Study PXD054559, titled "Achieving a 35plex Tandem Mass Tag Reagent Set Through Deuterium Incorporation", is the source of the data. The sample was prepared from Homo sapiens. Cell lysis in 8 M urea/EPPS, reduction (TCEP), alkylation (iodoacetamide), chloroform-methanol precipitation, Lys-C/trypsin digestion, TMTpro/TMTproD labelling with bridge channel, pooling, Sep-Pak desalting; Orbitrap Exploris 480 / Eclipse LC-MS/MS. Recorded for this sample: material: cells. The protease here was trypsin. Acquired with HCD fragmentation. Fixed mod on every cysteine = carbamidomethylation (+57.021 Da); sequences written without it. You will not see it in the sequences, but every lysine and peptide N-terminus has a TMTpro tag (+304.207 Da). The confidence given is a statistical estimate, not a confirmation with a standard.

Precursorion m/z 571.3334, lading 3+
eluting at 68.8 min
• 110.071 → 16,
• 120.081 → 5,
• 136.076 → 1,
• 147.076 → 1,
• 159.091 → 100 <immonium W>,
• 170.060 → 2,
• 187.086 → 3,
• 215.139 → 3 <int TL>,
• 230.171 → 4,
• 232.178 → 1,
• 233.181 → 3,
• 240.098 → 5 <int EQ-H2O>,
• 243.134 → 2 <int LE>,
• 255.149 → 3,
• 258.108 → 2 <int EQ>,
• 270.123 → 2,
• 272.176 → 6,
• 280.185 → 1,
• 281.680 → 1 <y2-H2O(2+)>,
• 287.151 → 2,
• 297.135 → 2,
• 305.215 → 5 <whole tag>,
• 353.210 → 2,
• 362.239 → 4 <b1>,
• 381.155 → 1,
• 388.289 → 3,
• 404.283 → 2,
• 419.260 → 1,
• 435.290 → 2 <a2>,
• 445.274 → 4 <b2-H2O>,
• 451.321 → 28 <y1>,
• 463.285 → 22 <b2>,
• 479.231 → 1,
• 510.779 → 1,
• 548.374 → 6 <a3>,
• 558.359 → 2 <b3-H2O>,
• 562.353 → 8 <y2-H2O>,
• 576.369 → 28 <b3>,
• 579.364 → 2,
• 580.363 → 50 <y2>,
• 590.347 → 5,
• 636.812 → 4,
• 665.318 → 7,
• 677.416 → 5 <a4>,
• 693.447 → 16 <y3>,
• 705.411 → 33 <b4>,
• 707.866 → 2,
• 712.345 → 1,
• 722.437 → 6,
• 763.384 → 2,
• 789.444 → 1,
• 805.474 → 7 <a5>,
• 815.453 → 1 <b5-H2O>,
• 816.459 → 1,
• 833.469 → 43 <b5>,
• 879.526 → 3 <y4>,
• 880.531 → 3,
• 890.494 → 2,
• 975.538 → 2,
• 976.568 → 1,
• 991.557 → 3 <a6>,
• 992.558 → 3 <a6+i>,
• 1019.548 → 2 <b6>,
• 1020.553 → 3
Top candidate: GTLEQWIEK
Reliability: high
Intensity explained: 78%; Cleavages seen: 8 of 8; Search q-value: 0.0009; From protein: Interferon-induced, double-stranded RNA-activated protein kinase (EIF2AK2, P19525); Protein's organism: Homo sapiens; Stretches of unproven order: none